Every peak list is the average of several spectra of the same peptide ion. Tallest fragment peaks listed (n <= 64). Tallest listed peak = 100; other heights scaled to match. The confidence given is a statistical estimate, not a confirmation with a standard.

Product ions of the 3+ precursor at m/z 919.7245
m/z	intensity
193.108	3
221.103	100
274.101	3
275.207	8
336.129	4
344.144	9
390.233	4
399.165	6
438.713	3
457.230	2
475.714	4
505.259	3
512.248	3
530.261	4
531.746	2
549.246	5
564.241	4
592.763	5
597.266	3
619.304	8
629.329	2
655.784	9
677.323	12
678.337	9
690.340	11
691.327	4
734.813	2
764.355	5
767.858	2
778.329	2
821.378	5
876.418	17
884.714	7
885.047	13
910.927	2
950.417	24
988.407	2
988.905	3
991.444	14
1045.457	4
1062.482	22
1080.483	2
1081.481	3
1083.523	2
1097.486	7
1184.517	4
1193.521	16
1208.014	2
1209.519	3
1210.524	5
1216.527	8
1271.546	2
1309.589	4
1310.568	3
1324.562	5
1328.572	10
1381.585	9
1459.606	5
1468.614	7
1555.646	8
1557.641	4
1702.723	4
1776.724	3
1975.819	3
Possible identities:
  [Carbamidomethyl]-HMDDIISGEFSSGMMADWANDDKK - 0.50
  HM[Carbamidomethyl]DDIISGEFSSGMMADWANDDKK - 0.35
  H[Carbamidomethyl]MDDIISGEFSSGMMADWANDDKK - 0.15
Protein: Ketol-acid reductoisomerase (NADP(+)) (ilvC, P05793) | Location: 303-326
Annotated peaks (first sequence): internal-SGE 274.101; y(2) 275.207; internal-DDI 344.144; y(3) 390.233; y(7)++ 438.713; internal-DDII 457.230; y(4) 505.259; y(9)++ 531.746; y(10)++ 597.266; y(5) 619.304; y(6) 690.340; y(13)++ 734.813; y(14)++ 778.329; y(7) 876.418; y(18)++ 988.407; y(18)++ 13C 988.905; y(8) 991.444; y(9)-NH3 1045.457; y(9) 1062.482; y(10) 1193.521; y(22)-NH3++ 1208.014; y(22)++ 1216.527; y(11) 1324.562; y(12) 1381.585; y(13) 1468.614; y(14) 1555.646; y(15) 1702.723; y(18) 1975.819

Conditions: The sample was taken from Escherichia coli. How were the ions fragmented? By HCD.